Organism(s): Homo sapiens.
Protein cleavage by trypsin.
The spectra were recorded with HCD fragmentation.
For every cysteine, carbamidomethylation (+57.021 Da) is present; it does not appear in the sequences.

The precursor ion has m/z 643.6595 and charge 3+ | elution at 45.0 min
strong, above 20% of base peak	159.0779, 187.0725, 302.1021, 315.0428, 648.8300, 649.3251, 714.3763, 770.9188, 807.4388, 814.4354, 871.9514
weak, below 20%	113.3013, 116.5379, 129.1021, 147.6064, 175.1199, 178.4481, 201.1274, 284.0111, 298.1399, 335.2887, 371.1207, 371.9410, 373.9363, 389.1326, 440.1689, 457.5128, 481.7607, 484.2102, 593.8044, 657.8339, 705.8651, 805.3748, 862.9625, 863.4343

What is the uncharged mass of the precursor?
1927.957 Da, the result of (m/z minus 1.00728) times 3.

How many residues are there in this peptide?
16 amino acid residues.

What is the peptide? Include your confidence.
1. N(deam)ADSLIQNQHYQEVIR: 0.99

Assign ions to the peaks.
159.0779 = a2; 175.1199 = y1; 187.0725 = b2; 302.1021 = b3; 371.1207 = b4-18; 389.1326 = b4; 484.2102 = b5-18; 593.8044 = y9^2; 648.8300 = y10-18^2; 649.3251 = y10-17^2; 657.8339 = y10^2; 705.8651 = y11-17^2; 714.3763 = y11^2; 770.9188 = y12^2; 807.4388 = y6; 814.4354 = y13^2; 863.4343 = y14-17^2; 871.9514 = y14^2

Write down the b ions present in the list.
b2, b3 and b4.

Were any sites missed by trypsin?
None were missed.

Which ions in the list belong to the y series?
y1, y6, y9, y10, y11, y12, y13 and y14.

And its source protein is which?
Short transient receptor potential channel 5 (TRPC5, Q9UL62), residues 703 to 718.